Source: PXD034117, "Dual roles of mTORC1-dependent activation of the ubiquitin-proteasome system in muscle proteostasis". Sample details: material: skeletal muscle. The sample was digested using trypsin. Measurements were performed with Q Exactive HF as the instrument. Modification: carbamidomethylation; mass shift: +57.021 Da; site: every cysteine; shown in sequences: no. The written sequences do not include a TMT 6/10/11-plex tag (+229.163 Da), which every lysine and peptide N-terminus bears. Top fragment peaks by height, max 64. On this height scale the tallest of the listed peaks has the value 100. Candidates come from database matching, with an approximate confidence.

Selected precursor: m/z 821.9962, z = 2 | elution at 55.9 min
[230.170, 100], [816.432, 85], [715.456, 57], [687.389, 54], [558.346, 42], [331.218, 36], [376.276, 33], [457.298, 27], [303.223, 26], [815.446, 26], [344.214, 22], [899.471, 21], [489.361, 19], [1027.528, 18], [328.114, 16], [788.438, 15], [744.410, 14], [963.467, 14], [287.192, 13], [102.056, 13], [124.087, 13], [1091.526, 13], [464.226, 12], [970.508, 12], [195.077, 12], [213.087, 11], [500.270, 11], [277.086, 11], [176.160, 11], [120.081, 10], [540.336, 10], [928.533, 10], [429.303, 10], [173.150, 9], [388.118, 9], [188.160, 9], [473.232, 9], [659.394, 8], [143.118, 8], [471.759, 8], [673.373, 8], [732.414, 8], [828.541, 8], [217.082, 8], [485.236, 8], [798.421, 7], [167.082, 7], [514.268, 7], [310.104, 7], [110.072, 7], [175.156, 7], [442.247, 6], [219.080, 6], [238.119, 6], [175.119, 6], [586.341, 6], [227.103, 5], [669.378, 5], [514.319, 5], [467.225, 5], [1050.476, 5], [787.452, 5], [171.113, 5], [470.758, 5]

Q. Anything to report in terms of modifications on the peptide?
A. No.

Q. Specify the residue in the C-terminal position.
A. K, that is, lysine.

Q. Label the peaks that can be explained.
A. 102.056 [E immonium] | 230.170 [tag ion] | 303.223 [a1] | 331.218 [b1] | 376.276 [y1] | 485.236 [int. PSASAA] | 489.361 [y2] | 558.346 [a4] | 586.341 [b4] | 673.373 [b5] | 715.456 [y4] | 744.410 [b6] | 787.452 [a7] | 815.446 [b7] | 828.541 [y5] | 928.533 [b8]

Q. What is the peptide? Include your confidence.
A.
* TPSASAALPELK	99%

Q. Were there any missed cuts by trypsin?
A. There are none.

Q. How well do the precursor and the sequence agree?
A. m/z (calc) = 821.9926; error = +4.3 ppm.

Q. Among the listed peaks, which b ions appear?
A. b1, b4, b5, b6, b7 and b8.